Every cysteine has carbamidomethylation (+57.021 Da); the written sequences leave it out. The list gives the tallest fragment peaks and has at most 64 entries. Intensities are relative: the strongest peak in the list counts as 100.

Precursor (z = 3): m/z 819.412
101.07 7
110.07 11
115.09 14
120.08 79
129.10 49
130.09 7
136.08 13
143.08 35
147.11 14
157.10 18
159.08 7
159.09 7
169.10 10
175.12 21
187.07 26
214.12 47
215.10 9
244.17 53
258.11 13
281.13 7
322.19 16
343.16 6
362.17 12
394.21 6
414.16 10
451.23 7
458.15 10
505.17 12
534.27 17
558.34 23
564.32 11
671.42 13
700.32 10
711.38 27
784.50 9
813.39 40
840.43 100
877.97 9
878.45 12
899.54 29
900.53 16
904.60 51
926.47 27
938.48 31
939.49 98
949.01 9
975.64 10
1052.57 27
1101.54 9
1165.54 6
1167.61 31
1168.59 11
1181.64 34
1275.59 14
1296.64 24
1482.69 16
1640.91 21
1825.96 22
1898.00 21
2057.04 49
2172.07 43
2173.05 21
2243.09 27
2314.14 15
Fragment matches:
* 175.12 = y1
* 558.34 = y5
* 671.42 = y6
* 784.50 = y7
* 899.54 = y8
* 877.97 = y16++
* 1825.96 = y17
* 949.01 = y18++
* 2057.04 = y19
* 2172.07 = y20
* 2243.09 = y21
* 2314.14 = y22
* 143.08 = b2
* 214.12 = b3
* 1181.64 = y11-NH3
* 115.09 = a2
* 258.11 = internal AAD
* 101.07 = Q immonium
Sequence: AAAADCAADGRLDEAVDLLAQALR
Assignment confidence: 99%
Bond coverage: 12 of 23
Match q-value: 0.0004
Source protein: Hsc70-interacting protein (Hip), putative (Tb03.5L5.520, Q580U1)
Taxon: Trypanosoma brucei
Order taken from the database: D9-V16, A20-L23

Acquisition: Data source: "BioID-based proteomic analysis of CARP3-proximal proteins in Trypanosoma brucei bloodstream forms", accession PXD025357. Sample species: Trypanosoma brucei. The proteins had been digested by trypsin. MS used: Q Exactive. Fragment m/z values are singly charged equivalents where a charge could be assigned, and as recorded otherwise.